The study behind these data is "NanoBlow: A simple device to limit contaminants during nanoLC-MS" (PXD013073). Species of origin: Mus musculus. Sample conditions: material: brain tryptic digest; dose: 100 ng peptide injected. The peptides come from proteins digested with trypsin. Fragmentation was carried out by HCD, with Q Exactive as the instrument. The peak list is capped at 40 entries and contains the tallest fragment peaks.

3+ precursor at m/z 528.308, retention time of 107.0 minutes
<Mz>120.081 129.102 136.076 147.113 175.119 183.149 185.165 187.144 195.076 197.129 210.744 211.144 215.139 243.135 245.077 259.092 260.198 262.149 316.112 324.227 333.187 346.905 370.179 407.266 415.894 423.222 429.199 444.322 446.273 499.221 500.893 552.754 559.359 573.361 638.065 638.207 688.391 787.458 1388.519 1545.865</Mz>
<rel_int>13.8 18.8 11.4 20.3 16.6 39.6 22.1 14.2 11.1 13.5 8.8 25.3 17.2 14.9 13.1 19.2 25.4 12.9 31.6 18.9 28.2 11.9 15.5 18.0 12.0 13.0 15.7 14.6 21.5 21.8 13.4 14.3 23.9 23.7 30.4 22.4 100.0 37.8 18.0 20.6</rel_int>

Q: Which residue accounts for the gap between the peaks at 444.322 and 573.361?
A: The interval measures 129.039 and matches glutamate (E), residue mass 129.043.

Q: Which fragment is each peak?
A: 129.102 y1-H2O+, 147.113 y1+, 187.144 y3++, 259.092 b2+, 260.198 y2+, 316.112 DEA internal, 324.227 PIL internal, 429.199 DEAI internal, 444.322 y4+, 573.361 y5+, 688.391 y6+, 787.458 y7+

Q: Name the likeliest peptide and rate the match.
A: EEPILTLVDEAIIK
Confidence: confident

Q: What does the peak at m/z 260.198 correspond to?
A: The signal at m/z 260.198 corresponds to y2+, namely the last 2 residues (IK), charge 1+.

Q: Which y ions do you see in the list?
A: y1, y2, y3, y4, y5, y6 and y7.